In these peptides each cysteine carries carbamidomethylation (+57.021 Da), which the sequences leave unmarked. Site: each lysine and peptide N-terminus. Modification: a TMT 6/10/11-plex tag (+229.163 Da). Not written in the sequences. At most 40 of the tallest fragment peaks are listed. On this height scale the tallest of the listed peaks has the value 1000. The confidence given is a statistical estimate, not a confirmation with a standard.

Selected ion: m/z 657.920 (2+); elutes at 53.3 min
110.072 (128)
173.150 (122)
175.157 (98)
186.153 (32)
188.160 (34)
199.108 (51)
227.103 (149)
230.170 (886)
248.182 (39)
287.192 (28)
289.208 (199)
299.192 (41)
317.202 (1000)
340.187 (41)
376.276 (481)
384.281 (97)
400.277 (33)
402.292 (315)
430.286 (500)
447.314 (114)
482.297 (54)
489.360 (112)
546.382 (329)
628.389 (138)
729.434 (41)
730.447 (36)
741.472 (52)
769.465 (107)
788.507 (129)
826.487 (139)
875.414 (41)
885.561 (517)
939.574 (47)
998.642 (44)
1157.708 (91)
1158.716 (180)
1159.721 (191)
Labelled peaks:
* 199.11 = int PE-CO
* 227.10 = int PE
* 230.17 = cleaved tag
* 289.21 = a1
* 317.20 = b1
* 340.19 = int LPE
* 376.28 = y1
* 402.29 = a2
* 430.29 = b2
* 489.36 = y2
* 546.38 = y3
* 741.47 = a5
* 769.47 = b5
* 788.51 = y5
* 826.49 = b6
* 885.56 = y6
* 939.57 = b7
* 998.64 = y7
Peptide matches:
1) SLPELGLK (99%)
Intensity explained: 77% | Cleavages seen: 6 of 7 | Organism: Danio rerio

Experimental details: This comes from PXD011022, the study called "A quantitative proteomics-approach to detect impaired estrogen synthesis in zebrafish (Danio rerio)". Organism: Danio rerio. Sample conditions: material: liver; time: 21 days exposure. Digestion of the proteins employed trypsin. Spectrometer: Q Exactive.